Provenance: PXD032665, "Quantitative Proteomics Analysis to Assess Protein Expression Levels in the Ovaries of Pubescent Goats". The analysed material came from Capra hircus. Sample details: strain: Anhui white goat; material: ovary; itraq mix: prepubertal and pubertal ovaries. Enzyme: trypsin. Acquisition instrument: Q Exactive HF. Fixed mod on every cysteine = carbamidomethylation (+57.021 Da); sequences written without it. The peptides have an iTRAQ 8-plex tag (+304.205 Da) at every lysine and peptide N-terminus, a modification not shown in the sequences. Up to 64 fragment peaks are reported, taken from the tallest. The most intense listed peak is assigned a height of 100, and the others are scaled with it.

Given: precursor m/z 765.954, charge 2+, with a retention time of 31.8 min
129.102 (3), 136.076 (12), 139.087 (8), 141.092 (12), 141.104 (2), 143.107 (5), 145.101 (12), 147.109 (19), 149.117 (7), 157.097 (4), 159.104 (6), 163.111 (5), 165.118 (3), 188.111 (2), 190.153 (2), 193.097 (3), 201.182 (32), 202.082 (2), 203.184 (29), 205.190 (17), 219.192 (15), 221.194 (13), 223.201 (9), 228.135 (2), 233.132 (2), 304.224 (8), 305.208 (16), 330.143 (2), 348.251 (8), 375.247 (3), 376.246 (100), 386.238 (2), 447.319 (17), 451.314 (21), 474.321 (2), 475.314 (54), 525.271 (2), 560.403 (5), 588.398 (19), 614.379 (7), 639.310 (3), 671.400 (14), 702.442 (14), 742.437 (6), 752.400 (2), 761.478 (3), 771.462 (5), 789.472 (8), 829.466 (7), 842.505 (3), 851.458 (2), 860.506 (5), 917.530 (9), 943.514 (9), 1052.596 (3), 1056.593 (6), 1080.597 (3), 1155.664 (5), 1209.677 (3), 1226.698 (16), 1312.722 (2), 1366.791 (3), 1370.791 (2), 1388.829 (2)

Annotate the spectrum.
- y_1 +K, 451.314
- y_2 +Y, 614.379
- y_3 +G, 671.400
- y_4 +A, 742.437
- y_5 +S, 829.466
- y_6 +N, 943.514
- y_7 +I, 1056.593
- y_8 +V, 1155.664
- b_1 +A, 376.246
- b_2 +V, 475.314
- b_3 +I, 588.398
- b_4 +N, 702.442
- b_5 +S, 789.472
- b_6 +A, 860.506
- b_7 +G, 917.530
- b_8 +Y, 1080.597
- b_5-H2O, 771.462
- b_6-H2O, 842.505
- a_1, 348.251
- a_2, 447.319
- a_3, 560.403
- a_5, 761.478
- a_8, 1052.596
- NS internal, 202.082
- IN internal, 228.135
- imm Y, 136.076
- cleaved tag, 305.208

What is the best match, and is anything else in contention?
AVINSAGYK
Assignment confidence: 0.99
Not ruled out: -

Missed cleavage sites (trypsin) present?
No site was missed.

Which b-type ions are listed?
b1, b2, b3, b4, b5, b6, b7 and b8.

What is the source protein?
Protein Niban 2 (A0A8C2R2X5), residues 229 to 237 (other genes whose proteins hold it: 4).

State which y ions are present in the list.
y1, y2, y3, y4, y5, y6, y7 and y8.